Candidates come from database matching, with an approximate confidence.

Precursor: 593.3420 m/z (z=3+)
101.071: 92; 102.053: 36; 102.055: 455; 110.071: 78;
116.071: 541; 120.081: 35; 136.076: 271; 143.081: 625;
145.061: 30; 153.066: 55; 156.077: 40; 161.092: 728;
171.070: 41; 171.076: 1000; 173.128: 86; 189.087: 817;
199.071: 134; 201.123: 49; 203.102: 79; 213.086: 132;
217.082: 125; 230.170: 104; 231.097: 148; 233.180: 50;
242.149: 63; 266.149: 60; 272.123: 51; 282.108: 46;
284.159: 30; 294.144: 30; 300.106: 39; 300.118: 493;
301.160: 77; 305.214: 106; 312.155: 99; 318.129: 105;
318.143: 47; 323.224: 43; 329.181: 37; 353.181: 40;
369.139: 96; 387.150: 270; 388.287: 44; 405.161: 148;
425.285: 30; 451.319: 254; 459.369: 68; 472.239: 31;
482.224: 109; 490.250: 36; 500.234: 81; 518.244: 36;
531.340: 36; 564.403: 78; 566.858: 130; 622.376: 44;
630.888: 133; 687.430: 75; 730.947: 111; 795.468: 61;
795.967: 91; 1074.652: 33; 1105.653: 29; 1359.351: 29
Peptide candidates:
1. STESLQANVQRLK(tmtpro)	0.99
Modifications: a TMTpro tag on K13
Chemical formula: C69[13C]7H133N21[15N]2O25
Matched intensity: 68%
Bonds covered: 8 of 12
Source protein: Large ribosomal subunit protein eL13 (RPL13, P26373)
Location: 106-118
Taxon: Homo sapiens
Order not fixed by the main ion series: S1-T2, N8-R11
What each peak is: 451.319 -> y1, 564.403 -> y2, 531.340 -> y6++, 566.858 -> y7++, 630.888 -> y8++, 687.430 -> y9++, 730.947 -> y10++, 795.468 -> y11++, 189.087 -> b2, 318.129 -> b3, 405.161 -> b4, 518.244 -> b5, 622.376 -> y8-NH3++, 171.076 -> b2-H2O, 300.118 -> b3-H2O, 387.150 -> b4-H2O, 500.234 -> b5-H2O, 161.092 -> a2, 490.250 -> a5, 173.128 -> int(SL-CO), 199.071 -> int(ES-H2O), 201.123 -> int(SL), 203.102 -> int(TE-CO), 213.086 -> int(TE-H2O), 217.082 -> int(ES), 231.097 -> int(TE), 242.149 -> int(LQ), 329.181 -> int(SLQ), 101.071 -> imm(Q), 102.055 -> imm(E), 305.214 -> cleaved tag, 795.967 -> y11++ iso1

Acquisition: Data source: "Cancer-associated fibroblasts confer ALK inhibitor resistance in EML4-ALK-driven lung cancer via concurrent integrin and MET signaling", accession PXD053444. The sample originates from Homo sapiens. Sample conditions: run type: fraction series; extract: whole proteome (no phospho-enrichment); tmt channels: vehicle (DMSO) or ALK inhibitor (AL1), monoculture or coculture with fibroblasts, 4 replicates each; fraction: 11. Peptides were generated by digestion with trypsin. Spectra from Q Exactive, fragmentation method HCD.